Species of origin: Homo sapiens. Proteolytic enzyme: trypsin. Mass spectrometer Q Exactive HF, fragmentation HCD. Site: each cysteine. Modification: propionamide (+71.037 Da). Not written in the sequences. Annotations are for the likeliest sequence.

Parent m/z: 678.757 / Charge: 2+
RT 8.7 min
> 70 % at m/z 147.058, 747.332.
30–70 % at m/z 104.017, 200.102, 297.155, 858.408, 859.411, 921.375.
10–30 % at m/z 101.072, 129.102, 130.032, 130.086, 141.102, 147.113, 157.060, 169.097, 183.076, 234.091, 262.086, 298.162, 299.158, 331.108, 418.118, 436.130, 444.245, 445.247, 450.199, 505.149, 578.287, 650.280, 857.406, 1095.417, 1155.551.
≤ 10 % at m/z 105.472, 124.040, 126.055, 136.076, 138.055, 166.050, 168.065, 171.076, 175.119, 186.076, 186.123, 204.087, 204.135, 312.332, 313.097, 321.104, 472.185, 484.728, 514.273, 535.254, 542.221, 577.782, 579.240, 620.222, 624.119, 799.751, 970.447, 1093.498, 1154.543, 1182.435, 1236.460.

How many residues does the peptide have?
Number of residues: 10.

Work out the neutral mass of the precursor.
Applying (m/z − 1.00728) × 2 yields 1355.499 Da.

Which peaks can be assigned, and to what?
147.113 → y1
450.199 → y3
579.240 → y4
650.280 → y5
747.332 → y6
921.375 → y7
1095.417 → y8
262.086 → b2
436.130 → b3
129.102 → y1-H2O
130.086 → y1-NH3
418.118 → b3-H2O
147.058 → a1
234.091 → a2
472.185 → CPAE internal

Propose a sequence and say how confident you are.
CSCCPAECEK
Est. probability: 0.99

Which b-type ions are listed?
b2 and b3.

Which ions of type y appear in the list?
y1, y3, y4, y5, y6, y7 and y8.

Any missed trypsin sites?
None present.